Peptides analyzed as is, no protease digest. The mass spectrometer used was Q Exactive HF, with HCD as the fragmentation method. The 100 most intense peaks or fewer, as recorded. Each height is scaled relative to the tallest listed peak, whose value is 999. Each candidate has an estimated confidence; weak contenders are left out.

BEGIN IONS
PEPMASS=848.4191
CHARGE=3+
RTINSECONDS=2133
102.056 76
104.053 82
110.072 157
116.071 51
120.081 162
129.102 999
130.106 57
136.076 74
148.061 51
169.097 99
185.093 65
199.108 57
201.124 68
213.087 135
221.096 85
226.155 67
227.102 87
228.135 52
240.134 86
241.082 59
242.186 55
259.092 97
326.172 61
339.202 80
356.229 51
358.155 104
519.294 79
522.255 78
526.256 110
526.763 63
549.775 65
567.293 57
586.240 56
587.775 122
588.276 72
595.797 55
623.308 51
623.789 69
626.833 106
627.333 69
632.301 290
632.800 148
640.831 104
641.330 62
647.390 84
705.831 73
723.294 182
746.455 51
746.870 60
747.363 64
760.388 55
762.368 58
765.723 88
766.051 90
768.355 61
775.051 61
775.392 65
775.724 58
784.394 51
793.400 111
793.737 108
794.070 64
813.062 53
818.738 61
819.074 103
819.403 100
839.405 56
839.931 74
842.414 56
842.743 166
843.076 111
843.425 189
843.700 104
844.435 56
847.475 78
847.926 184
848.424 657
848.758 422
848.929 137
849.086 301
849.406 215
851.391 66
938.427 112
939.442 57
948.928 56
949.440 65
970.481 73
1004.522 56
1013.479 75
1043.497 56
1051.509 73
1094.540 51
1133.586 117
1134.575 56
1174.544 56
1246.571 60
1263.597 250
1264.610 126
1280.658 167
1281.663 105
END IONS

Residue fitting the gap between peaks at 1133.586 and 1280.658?
The gap is 147.072, which matches phenylalanine (F), residue mass 147.068.

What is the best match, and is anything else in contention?
KLNYKVEEEFPDLSKHNNHMA
Estimated confidence: confident
Could also be: none

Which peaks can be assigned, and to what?
221.096 y2, 358.155 y3, 586.240 y5, 723.294 y6, 851.391 y7, 938.427 y8, 1051.509 y9, 526.256 y9++, 1263.597 y11, 632.301 y11++, 705.831 y12++, 948.928 y16++, 242.186 b2, 356.229 b3, 519.294 b4, 647.390 b5, 746.455 b6, 1133.586 b9, 567.293 b9++, 1280.658 b10, 640.831 b10++, 746.870 b12++, 1246.571 y11-NH3, 623.789 y11-NH3++, 339.202 b3-NH3, 970.481 b16-H2O++, 842.414 parent-H2O+++, 842.743 parent-NH3+++, 185.093 int PD-CO, 201.124 int LS, 213.087 int PD, 228.135 int LN, 241.082 int EE-H2O, 259.092 int EE, 326.172 int PDL, 102.056 imm E, 104.053 imm M, 110.072 imm H, 120.081 imm F, 136.076 imm Y, 526.763 y9++ isotope, 632.800 y11++ isotope, 641.330 b10++ isotope, 843.076 parent-NH3+++ isotope, 1264.610 y11 isotope, 1281.663 b10 isotope

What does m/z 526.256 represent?
m/z 526.256 is labelled y9++, which refers to the last 9 residues (LSKHNNHMA), charge 2+.

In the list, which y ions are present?
y2, y3, y5, y6, y7, y8, y9, y11, y12 and y16.